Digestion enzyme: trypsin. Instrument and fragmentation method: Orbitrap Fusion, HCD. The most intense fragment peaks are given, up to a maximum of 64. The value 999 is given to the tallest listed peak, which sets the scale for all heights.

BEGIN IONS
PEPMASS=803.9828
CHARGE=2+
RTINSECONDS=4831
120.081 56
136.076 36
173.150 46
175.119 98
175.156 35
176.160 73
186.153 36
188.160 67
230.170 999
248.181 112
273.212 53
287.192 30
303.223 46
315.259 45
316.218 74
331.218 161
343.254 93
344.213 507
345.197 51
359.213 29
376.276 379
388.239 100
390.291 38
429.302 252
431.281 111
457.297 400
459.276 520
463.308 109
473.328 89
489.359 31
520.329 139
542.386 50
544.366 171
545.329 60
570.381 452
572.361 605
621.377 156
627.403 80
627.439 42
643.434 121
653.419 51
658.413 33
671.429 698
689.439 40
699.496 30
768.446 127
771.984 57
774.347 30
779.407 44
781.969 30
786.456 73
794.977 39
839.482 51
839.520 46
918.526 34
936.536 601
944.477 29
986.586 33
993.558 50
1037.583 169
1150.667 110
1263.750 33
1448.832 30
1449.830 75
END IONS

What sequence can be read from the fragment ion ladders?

The precursor at m/z 803.9828 with charge 2+ has a neutral mass of 1605.951 Da.

y ladder, starting at 19.018 for water plus a proton, read from the C-terminus:
y1 376.276: +357.258 = K(+229.16)
y2 463.308: +87.032 = S
y3 520.329: +57.021 = G
y4 621.377: +101.048 = T
y5 768.446: +147.069 = F
y6 839.482: +71.036 = A
y7 936.536: +97.054 = P
y8 1037.583: +101.047 = T
y9 1150.667: +113.084 = L/I
y10 1263.750: +113.083 = L/I
Subtracting the last y ion from MH+: 343.21 = N with the terminal +229.16

b-ion ladder, read starting at the N-terminus, from a single proton (1.007):
b1 344.213: +343.206 = N with the terminal +229.16
b2 457.297: +113.084 = L/I
b3 570.381: +113.084 = L/I
b4 671.429: +101.048 = T
b6 839.520: +168.091 = a gap that could be A + P
b7 986.586: +147.066 = F

The spectrum matches [TMT6plex]-NILTPAFTGSK[TMT6plex], whose calculated mass is 1605.950 Da. The mass differences alone cannot distinguish L from I.

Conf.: very high
Peak assignments: 376.28 -> y1 | 463.31 -> y2 | 520.33 -> y3 | 621.38 -> y4 | 768.45 -> y5 | 839.48 -> y6 | 936.54 -> y7 | 1037.58 -> y8 | 1150.67 -> y9 | 1263.75 -> y10 | 344.21 -> b1 | 457.30 -> b2 | 570.38 -> b3 | 671.43 -> b4 | 839.52 -> b6 | 986.59 -> b7 | 918.53 -> y7-H2O | 653.42 -> b4-H2O | 316.22 -> a1 | 429.30 -> a2 | 542.39 -> a3 | 643.43 -> a4 | 794.98 -> prec-H2O²⁺ | 120.08 -> imm F | 230.17 -> cleaved tag